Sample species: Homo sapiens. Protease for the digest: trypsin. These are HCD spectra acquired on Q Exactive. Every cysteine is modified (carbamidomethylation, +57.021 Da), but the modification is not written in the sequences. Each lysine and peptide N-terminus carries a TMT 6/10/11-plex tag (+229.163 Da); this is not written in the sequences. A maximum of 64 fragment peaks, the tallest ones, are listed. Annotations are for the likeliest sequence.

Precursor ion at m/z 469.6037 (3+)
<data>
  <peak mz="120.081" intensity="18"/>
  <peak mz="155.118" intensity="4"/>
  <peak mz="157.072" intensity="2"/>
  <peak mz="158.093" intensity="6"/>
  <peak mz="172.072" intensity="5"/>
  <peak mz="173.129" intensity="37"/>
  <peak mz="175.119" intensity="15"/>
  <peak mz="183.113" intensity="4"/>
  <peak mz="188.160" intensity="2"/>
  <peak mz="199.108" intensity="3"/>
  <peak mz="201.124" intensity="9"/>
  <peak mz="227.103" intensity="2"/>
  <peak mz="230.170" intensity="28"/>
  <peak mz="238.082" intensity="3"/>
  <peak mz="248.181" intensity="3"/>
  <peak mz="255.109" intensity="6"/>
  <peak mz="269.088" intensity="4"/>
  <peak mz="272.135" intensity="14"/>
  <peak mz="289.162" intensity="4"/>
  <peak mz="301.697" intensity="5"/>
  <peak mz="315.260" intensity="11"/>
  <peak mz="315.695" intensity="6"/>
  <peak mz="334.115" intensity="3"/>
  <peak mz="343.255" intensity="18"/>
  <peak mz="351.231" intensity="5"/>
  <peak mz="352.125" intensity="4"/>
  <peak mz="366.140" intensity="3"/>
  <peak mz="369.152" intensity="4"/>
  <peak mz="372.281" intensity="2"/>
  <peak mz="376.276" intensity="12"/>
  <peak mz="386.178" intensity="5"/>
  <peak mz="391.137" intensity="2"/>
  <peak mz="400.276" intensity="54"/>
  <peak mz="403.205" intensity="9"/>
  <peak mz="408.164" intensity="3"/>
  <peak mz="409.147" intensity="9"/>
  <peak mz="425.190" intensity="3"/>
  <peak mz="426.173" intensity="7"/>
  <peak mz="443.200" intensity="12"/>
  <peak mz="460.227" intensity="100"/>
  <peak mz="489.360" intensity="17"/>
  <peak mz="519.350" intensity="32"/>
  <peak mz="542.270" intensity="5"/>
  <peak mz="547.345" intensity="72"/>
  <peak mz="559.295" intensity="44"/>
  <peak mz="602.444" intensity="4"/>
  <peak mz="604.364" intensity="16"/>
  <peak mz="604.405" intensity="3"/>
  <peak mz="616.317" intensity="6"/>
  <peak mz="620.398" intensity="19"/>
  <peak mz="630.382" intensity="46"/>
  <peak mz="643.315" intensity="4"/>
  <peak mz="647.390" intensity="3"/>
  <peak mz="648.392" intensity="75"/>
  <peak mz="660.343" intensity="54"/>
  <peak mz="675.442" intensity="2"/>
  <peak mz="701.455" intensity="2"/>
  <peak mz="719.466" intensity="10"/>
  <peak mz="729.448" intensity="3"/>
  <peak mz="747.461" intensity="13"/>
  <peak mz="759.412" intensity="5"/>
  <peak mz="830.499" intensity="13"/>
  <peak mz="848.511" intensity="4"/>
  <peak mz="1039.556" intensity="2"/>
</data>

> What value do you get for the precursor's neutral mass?
1405.789 Da, i.e. (m/z − 1.00728) × 3.

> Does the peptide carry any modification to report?
Modifications to report: none.

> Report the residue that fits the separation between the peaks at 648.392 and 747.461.
Spacing 99.069 -> valine (V), residue mass 99.068.

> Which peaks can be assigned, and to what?
175.119 [y1] | 289.162 [y2] | 403.205 [y3] | 460.227 [y4] | 559.295 [y5] | 660.343 [y6] | 759.412 [y7] | 343.255 [b1] | 400.276 [b2] | 547.345 [b3] | 648.392 [b4] | 747.461 [b5] | 848.511 [b6] | 158.093 [y1-NH3] | 272.135 [y2-NH3] | 386.178 [y3-NH3] | 443.200 [y4-NH3] | 542.270 [y5-NH3] | 643.315 [y6-NH3] | 630.382 [b4-H2O] | 729.448 [b5-H2O] | 830.499 [b6-H2O] | 315.260 [a1] | 372.281 [a2] | 519.350 [a3] | 620.398 [a4] | 719.466 [a5] | 172.072 [int GN] | 173.129 [int TV-CO] | 183.113 [int TV-H2O] | 201.124 [int TV] | 120.081 [imm(F)] | 230.170 [intact tag]

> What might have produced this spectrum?
1. LGFTVTVGNNR | 99%

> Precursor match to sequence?
The calculated m/z is 469.6033, so the error is +0.9 ppm.